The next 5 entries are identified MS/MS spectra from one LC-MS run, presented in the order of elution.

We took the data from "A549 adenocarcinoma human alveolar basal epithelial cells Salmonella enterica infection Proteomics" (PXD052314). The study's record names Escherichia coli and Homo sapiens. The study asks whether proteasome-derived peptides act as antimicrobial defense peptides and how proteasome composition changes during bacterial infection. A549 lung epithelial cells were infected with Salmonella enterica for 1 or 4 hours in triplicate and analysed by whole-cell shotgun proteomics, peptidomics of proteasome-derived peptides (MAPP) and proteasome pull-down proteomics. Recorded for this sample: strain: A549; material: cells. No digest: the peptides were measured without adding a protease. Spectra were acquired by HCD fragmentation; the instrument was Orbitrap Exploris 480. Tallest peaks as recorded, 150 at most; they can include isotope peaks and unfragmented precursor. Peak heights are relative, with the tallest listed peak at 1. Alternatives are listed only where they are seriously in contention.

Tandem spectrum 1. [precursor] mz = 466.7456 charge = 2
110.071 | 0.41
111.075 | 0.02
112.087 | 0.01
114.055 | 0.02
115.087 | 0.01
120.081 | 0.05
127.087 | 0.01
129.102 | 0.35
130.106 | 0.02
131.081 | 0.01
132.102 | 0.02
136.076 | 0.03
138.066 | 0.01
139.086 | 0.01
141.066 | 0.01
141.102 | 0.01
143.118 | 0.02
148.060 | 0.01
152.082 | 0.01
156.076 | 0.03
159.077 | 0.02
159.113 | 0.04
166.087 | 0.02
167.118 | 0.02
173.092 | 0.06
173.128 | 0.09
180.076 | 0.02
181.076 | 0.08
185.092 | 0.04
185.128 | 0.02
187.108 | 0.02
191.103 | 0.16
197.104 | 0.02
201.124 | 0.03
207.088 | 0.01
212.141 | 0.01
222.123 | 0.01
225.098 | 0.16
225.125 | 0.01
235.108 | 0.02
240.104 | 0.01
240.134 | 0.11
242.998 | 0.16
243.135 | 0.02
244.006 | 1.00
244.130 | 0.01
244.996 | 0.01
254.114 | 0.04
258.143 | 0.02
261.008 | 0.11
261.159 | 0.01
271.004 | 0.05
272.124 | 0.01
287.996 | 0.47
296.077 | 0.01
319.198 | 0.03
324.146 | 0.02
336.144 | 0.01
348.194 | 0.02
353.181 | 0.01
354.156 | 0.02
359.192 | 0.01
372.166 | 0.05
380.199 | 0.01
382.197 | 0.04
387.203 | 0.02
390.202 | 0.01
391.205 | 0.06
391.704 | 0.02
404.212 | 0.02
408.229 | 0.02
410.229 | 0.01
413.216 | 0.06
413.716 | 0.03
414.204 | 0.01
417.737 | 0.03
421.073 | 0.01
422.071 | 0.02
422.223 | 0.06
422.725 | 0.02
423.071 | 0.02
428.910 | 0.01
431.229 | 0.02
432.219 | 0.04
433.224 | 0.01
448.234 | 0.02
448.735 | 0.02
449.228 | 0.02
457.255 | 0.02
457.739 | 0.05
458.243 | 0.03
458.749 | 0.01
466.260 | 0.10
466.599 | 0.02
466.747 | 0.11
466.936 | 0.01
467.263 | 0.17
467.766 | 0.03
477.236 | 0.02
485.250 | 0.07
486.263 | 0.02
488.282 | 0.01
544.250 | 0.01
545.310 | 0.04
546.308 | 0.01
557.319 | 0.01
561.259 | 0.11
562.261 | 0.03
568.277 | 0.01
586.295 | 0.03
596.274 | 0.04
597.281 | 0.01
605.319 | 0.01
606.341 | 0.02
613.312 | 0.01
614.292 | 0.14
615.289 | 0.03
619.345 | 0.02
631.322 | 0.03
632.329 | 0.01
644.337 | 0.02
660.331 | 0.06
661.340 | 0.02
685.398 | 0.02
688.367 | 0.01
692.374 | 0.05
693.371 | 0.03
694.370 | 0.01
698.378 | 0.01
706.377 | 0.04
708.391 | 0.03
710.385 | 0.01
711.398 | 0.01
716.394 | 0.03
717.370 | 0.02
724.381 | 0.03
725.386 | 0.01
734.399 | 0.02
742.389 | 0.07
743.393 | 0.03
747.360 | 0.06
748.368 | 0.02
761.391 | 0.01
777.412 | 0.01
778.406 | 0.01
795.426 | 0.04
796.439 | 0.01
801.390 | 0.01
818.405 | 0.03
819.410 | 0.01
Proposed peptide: HSFLEKTA
Match confidence: 99%
Precursor error: +0.3 ppm | Bond coverage: 7 of 7 | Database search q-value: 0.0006 | Taxon: Homo sapiens
Peaks accounted for:
110.07  imm. H
191.10  y2
225.10  b2
614.29  b5
466.75  prec^2
742.39  b6
485.25  b4
413.22  b7-H2O^2
173.09  y2-H2O
422.22  b7^2
457.74  prec-H2O^2
120.08  imm. F
372.17  b3
795.43  y7
413.72  b7-H2O^2 iso1
724.38  b6-H2O
458.24  prec-H2O^2 iso1
319.20  y3
586.30  a5
708.39  y6
743.39  b6 iso1
457.26  a4
197.10  a2
477.24  internal-SFLE
348.19  internal-SFL
354.16  b3-H2O
422.73  b7^2 iso1
111.08  imm. H iso1
777.41  y7-H2O
725.39  b6-H2O iso1
458.75  prec-H2O^2 iso2
390.20  internal-FLE
359.19  internal-EKT
207.09  b2-H2O

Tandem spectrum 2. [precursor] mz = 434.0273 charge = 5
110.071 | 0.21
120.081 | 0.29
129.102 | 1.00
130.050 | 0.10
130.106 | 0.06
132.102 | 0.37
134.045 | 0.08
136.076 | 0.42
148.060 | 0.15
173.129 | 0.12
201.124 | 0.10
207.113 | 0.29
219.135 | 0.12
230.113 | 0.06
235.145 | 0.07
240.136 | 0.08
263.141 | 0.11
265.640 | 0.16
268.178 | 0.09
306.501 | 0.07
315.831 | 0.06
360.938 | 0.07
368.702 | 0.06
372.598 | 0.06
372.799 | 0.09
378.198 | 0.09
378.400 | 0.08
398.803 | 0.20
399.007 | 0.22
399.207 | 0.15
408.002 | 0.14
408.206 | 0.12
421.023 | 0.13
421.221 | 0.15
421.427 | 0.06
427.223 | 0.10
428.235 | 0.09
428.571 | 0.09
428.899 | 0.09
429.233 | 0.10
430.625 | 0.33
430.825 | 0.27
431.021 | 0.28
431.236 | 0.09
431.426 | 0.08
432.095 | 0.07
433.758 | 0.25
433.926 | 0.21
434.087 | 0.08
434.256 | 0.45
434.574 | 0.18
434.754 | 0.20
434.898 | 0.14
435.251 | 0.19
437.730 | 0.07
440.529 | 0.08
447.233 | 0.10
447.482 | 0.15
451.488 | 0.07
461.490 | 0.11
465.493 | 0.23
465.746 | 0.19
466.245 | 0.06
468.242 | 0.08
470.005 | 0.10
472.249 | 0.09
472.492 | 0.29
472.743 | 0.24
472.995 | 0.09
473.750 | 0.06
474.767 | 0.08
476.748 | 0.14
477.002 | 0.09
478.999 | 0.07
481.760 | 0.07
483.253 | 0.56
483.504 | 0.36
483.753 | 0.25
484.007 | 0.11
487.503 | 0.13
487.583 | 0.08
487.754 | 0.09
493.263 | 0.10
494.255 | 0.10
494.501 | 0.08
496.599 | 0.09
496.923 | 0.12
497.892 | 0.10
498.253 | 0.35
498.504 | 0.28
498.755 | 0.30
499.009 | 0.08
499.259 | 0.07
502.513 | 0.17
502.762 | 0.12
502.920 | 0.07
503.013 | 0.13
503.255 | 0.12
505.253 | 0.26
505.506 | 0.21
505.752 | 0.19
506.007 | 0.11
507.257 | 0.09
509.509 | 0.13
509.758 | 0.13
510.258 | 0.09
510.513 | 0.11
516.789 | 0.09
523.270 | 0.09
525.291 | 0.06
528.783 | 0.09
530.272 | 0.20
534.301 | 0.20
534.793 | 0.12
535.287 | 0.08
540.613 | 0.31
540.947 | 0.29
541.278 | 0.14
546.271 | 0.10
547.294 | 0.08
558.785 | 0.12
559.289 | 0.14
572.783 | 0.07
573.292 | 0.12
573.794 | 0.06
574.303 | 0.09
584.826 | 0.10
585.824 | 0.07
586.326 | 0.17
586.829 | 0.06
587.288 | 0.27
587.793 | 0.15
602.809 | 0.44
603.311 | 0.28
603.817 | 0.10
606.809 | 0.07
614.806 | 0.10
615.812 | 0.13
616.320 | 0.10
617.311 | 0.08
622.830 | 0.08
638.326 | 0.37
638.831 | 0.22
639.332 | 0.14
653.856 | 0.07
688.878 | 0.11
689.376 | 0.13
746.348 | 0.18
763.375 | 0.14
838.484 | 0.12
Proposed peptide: KRFDSEKAGDREVQRTML
Match confidence: 90%
Precursor error: -0.5 ppm | Bond coverage: 8 of 17 | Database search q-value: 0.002 | Taxon: Homo sapiens
Peaks accounted for:
602.81  y10^2
132.10  y1
638.33  y11^2
430.63  prec-NH3^5
540.61  y14^3
120.08  imm. F
540.95  y14^3 iso1
603.31  y10^2 iso1
430.83  prec-NH3^5 iso1
472.74  b8-H2O^2
638.83  y11^2 iso1
530.27  b4-NH3
746.35  b6-NH3
265.64  b4-NH3^2
559.29  b10-H2O^2 iso1
541.28  y14^3 iso2
639.33  y11^2 iso2
763.38  b6
503.26  y4-NH3
558.79  b10-H2O^2
263.14  y2
603.82  y10^2 iso2
268.18  b2-NH3
574.30  y9^2
516.79  y8^2
617.31  b5-NH3
547.29  b4
437.73  b7-NH3^2
481.76  b8^2

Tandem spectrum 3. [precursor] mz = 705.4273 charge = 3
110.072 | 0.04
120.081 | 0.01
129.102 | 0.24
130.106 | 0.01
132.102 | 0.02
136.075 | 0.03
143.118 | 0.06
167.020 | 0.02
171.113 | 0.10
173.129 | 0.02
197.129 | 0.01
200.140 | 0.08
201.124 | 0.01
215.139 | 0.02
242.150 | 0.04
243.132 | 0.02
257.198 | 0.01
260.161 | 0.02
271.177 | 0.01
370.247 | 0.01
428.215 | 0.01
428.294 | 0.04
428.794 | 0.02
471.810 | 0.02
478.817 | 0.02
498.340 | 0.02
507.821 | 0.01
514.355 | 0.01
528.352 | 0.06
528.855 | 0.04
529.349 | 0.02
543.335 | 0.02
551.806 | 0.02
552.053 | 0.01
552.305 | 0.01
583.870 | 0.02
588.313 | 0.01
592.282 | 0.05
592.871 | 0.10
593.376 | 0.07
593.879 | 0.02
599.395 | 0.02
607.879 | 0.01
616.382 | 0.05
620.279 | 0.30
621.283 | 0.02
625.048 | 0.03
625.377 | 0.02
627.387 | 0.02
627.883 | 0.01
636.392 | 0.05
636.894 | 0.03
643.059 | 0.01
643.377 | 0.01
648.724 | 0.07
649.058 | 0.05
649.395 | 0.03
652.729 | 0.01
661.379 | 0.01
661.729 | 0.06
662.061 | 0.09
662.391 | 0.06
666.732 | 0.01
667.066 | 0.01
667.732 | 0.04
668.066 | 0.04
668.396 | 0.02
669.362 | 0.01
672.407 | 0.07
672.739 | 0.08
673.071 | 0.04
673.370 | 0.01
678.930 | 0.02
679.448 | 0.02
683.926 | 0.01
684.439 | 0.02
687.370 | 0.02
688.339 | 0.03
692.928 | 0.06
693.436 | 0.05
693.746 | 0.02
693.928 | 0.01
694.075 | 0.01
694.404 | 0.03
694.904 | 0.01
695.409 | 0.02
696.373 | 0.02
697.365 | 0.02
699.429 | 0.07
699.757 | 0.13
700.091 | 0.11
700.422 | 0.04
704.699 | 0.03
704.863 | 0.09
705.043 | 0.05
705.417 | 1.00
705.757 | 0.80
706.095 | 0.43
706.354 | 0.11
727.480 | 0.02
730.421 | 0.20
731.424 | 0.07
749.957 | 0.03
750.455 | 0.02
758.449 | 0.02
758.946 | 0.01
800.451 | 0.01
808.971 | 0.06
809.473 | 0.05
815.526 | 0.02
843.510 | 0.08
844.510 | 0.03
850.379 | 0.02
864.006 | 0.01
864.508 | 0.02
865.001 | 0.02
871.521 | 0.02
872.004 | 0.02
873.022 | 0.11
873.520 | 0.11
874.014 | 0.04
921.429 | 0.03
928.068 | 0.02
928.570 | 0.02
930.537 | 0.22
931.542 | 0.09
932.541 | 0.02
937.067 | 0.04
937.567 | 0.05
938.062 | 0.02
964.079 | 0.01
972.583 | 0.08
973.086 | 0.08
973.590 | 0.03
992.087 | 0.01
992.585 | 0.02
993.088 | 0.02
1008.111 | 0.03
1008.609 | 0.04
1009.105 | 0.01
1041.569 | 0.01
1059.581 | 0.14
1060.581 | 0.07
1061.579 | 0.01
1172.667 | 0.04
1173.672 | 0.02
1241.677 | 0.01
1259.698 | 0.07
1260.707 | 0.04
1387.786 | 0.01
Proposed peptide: VAAKKTKKSLESINSRLQL
Match confidence: 99%
Precursor error: +0.8 ppm | Bond coverage: 18 of 18 | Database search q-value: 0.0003 | Taxon: Homo sapiens
Peaks accounted for:
930.54  y8
730.42  y6
1059.58  y9
699.76  prec-NH3^3
873.52  y15^2 iso1
873.02  y15^2
700.09  prec-NH3^3 iso1
171.11  b2
592.87  b11^2
931.54  y8 iso1
843.51  y7
972.58  y17^2
973.09  y17^2 iso1
672.74  y18^3 iso1
200.14  internal-AK
699.43  prec-H2O^3
593.38  b11^2 iso1
648.72  y17^3
1259.70  y11
672.41  y18^3
1060.58  y9 iso1
731.42  y6 iso1
808.97  y14^2
528.35  b10^2
692.93  b13^2
143.12  a2
649.06  y17^3 iso1
809.47  y14^2 iso1
636.39  b12^2
616.38  y5
937.57  y16^2 iso1
937.07  y16^2
700.42  prec-NH3^3 iso2
874.01  y15^2 iso2
528.86  b10^2 iso1
242.15  b3
428.29  b8^2
1260.71  y11 iso1
673.07  y18^3 iso2
1172.67  y10
1008.61  y18^2 iso1
973.59  y17^2 iso2
694.40  y12^2
844.51  y7 iso1
636.89  b12^2 iso1
649.40  y17^3 iso2
625.05  y16^3
1008.11  y18^2
749.96  b14^2
173.13  internal-SL-CO
928.57  b17^2 iso1
928.07  b17^2
871.52  b16^2
428.79  b8^2 iso1
938.06  y16^2 iso2
625.38  y16^3 iso1
758.45  y13^2
529.35  y4
471.81  b9^2
627.39  b12-H2O^2
593.88  b11^2 iso2
1173.67  y10 iso1
864.51  y15-NH3^2
750.46  b14^2 iso1
583.87  b11-H2O^2
498.34  b5
243.13  y2-NH3
727.48  b7
132.10  y1
260.16  y2
695.41  y12^2 iso2
992.59  b18^2 iso1
599.40  b6
932.54  y8 iso2
993.09  b18^2 iso2
201.12  internal-SL
694.90  y12^2 iso1
1009.11  y18^2 iso2
271.18  internal-AAK
758.95  y13^2 iso1
1061.58  y9 iso2
864.01  y15-H2O^2
370.25  b4
992.09  b18^2
800.45  y14-NH3^2
683.93  b13-H2O^2
1041.57  y9-H2O
964.08  y17-NH3^2
257.20  internal-KK
1241.68  y11-H2O
1387.79  y12

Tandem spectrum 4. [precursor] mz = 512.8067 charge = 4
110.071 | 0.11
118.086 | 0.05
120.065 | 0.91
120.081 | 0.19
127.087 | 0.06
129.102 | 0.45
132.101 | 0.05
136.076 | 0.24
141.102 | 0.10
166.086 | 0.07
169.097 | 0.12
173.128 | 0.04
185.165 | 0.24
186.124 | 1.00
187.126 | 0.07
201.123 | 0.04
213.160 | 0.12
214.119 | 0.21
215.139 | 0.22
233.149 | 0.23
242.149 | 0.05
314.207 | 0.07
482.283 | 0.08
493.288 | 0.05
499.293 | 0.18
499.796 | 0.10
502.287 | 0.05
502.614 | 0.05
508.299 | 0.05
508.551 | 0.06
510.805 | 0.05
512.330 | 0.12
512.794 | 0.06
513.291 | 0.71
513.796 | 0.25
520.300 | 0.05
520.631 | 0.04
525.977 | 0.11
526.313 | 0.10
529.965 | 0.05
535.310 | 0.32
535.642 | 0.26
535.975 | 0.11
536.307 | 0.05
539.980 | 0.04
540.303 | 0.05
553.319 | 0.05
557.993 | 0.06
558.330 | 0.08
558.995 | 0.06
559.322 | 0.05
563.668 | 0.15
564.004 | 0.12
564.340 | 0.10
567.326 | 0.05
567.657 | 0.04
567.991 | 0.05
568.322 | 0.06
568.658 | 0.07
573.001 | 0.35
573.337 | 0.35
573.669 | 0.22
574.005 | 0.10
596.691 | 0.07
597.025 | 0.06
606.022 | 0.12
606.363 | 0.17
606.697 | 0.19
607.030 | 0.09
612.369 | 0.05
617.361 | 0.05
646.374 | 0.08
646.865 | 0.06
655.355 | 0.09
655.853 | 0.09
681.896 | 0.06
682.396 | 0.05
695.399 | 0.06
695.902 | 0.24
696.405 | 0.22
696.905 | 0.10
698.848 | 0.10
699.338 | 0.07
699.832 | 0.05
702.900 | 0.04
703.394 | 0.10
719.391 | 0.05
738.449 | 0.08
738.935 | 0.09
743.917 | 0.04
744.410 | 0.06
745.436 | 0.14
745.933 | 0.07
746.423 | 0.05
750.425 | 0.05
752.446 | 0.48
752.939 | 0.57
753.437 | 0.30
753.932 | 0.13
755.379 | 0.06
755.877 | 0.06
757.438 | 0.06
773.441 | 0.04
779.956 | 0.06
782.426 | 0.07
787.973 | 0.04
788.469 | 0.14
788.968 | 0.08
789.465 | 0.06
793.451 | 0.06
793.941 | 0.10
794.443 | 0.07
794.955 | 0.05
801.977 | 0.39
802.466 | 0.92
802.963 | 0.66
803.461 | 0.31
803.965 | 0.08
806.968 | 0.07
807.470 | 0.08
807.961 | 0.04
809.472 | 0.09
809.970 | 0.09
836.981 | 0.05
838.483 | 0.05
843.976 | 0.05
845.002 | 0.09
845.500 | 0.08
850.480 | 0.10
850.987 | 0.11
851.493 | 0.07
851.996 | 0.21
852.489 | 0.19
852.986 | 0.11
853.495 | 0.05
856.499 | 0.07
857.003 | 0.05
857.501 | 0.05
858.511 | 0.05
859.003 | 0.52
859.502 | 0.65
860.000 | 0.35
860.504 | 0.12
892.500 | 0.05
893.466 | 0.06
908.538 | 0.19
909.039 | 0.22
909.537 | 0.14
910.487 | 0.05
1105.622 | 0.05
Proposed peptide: NVGKARGFFKKGDVVIVLT
Match confidence: 99%
Precursor error: +1.7 ppm | Bond coverage: 9 of 18 | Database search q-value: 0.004 | Taxon: Homo sapiens
Peaks accounted for:
186.12  a2
802.47  b15^2
120.07  y1
802.96  b15^2 iso1
859.50  b16^2 iso1
752.94  b14^2
859.00  b16^2
860.00  b16^2 iso2
573.34  b16^3 iso1
573.00  b16^3
535.31  b15^3
803.46  b15^2 iso2
753.44  b14^2 iso1
535.64  b15^3 iso1
185.17  internal-VI-CO
233.15  y2
573.67  b16^3 iso2
909.04  b17^2 iso1
215.14  y2-H2O
214.12  b2
908.54  b17^2
120.08  imm. F
909.54  b17^2 iso2
753.93  b14^2 iso2
606.02  b17^3
213.16  internal-VI
860.50  b16^2 iso3
535.98  b15^3 iso2
850.99  b16-NH3^2 iso1
850.48  b16-NH3^2
793.94  b15-NH3^2
703.39  b13^2
574.01  b16^3 iso3
803.97  b15^2 iso3
794.44  b15-NH3^2 iso1
187.13  a2 iso1
314.21  y3-H2O
851.49  b16-NH3^2 iso2
793.45  b15-H2O^2
744.41  b14-NH3^2
508.55  prec-NH3^4
508.30  prec-H2O^4
502.29  b14^3
536.31  b15^3 iso3
1105.62  b10
612.37  y17^3
553.32  b10^2
617.36  b11^2
743.92  b14-H2O^2

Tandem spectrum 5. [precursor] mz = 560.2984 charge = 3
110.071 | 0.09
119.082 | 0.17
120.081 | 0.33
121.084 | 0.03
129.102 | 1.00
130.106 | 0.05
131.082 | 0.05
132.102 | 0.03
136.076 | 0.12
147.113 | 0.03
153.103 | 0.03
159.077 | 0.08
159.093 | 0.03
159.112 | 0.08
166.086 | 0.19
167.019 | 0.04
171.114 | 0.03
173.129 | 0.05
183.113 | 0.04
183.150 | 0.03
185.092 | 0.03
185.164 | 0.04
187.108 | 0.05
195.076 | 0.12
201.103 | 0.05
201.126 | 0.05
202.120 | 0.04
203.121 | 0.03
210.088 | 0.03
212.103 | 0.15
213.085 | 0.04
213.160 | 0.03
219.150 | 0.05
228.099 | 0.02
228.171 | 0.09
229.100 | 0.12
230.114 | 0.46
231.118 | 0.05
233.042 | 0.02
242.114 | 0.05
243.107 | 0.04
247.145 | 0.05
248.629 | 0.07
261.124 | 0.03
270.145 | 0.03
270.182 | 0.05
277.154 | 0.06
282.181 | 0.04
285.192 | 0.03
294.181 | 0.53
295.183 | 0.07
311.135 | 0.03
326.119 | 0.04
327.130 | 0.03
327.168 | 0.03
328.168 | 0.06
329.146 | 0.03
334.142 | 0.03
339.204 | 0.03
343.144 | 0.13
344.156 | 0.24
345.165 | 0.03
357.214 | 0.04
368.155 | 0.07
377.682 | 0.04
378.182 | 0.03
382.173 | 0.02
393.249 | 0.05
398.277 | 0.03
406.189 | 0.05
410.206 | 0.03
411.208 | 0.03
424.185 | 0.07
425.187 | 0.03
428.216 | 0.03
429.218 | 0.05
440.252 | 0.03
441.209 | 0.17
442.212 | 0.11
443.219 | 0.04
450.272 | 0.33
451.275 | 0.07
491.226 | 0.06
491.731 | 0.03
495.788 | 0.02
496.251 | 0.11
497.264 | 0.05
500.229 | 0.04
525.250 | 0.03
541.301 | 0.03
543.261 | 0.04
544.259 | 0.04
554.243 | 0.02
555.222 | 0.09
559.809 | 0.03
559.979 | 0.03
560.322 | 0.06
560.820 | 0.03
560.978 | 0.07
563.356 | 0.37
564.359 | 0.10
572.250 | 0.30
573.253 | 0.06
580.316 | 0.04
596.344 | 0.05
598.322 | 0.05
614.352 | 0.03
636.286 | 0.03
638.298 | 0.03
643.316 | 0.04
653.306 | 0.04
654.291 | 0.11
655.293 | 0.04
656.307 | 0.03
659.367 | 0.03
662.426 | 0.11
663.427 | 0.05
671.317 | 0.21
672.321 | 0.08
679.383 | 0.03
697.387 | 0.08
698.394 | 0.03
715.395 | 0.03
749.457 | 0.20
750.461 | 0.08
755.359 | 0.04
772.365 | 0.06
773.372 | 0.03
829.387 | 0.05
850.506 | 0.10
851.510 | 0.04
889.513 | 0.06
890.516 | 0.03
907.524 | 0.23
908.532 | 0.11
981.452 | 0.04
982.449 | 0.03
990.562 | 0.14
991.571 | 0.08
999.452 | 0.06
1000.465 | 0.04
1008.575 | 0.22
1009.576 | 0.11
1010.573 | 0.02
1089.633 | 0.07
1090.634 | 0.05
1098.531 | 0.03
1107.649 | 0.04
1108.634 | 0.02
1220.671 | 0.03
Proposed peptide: TQNPMVTGTSVLGVKF
Match confidence: 99%
Precursor error: -1.6 ppm | Bond coverage: 14 of 15 | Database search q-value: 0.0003 | Taxon: Homo sapiens
Peaks accounted for:
294.18  y2
230.11  b2
563.36  y5
120.08  imm. F
450.27  y4
572.25  b5
344.16  b3
907.52  y9
1008.58  y10
671.32  b6
749.46  y7
166.09  y1
441.21  b4
212.10  b2-H2O
990.56  y10-H2O
343.14  internal-NPM
229.10  internal-PM
654.29  b6-NH3
1009.58  y10 iso1
908.53  y9 iso1
662.43  y6
442.21  internal-NPMV
564.36  y5 iso1
850.51  y8
228.17  internal-VK
555.22  b5-NH3
672.32  b6 iso1
750.46  y7 iso1
159.08  internal-TG
991.57  y10-H2O iso1
159.11  internal-SV-CO
424.19  b4-NH3
451.28  y4 iso1
1089.63  y11-H2O
295.18  y2 iso1
277.15  y2-NH3
889.51  y9-H2O
328.17  internal-PMV
573.25  b5 iso1
772.37  b7
999.45  b10-H2O
663.43  y6 iso1
201.13  internal-VT
187.11  internal-SV
231.12  internal-MV
131.08  internal-TG-CO
270.18  internal-VLG
393.25  y3
829.39  b8
1090.63  y11-H2O iso1
173.13  internal-VT-CO
429.22  internal-PMVT
1107.65  y11
213.09  b2-NH3
185.16  internal-VL-CO
282.18  y5^2
851.51  y8 iso1
655.29  b6-NH3 iso1
443.22  internal-NPMV iso1
653.31  b6-H2O
183.11  internal-VT-H2O
243.11  internal-QN
202.12  a2
357.21  internal-SVLG
213.16  internal-VL
327.13  b3-NH3
890.52  y9-H2O iso1
398.28  internal-LGVK
425.19  b4-NH3 iso1
285.19  internal-GVK
1220.67  y12-H2O
1098.53  b11-H2O
171.11  internal-LG
773.37  b7 iso1
203.12  internal-MV-CO
121.08  imm. F iso1
659.37  y13-H2O^2
495.79  y10-H2O^2
1010.57  y10 iso2
554.24  b5-H2O